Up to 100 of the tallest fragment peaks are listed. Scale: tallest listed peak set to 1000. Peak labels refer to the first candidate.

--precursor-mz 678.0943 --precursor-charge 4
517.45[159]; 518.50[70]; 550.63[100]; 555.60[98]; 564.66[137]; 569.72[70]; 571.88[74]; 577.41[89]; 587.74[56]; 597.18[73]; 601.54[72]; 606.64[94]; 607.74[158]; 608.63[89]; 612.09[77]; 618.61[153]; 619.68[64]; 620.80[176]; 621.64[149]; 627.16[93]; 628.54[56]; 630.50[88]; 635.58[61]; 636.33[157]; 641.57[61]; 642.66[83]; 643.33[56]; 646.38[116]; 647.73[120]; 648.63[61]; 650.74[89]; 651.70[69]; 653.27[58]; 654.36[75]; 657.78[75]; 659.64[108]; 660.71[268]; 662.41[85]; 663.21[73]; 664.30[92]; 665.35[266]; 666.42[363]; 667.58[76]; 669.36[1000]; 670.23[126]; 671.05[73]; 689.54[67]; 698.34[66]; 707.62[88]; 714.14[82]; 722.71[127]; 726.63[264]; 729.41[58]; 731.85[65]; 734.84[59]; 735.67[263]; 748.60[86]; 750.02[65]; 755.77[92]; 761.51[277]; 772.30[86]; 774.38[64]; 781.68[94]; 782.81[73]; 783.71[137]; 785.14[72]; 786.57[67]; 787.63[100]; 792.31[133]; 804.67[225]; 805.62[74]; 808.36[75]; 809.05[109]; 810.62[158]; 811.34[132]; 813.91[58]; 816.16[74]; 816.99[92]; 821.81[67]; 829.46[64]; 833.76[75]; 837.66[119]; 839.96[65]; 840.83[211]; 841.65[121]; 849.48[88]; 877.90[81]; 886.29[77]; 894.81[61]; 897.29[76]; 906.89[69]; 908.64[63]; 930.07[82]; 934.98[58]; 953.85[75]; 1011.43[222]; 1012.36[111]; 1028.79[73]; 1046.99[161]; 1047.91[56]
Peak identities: 517.45: y4 | 518.50: y4 isotope | 564.66: b10(2+) or b5 | 618.61: y5 | 619.68: y5 isotope | 689.54: y6 | 735.67: y13(2+) | 792.31: y14(2+) | 804.67: y7 | 805.62: y7 isotope | 840.83: b15(2+) | 1011.43: b18(2+) | 1028.79: b9 | 1046.99: b19(2+)
Assignment: FDSLTHVVEVLTSHNPEDATQTLR (near certain, 99%)
Mods: none
Formula: C117H185N33O41
Monoisotopic mass: 2708.3406 Da
Precursor error: +2.8 ppm
Explained intensity: 18%
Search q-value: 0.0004
Neutral mass: 2708.348 Da
Residues the ladder does not order: F1-E9, T12-N15, P16-E17, Q21-R24

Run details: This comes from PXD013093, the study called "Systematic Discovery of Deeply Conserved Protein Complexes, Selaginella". Source species: Selaginella moellendorffii. Conditions of this sample: run type: fraction series; material: green tissue; extract: native protein extract, size exclusion chromatography; fraction: SEC fraction 06. The peptides result from digestion with trypsin. Instrument | Orbitrap Fusion Lumos. Expect fragment mass errors of up to 0.5 m/z.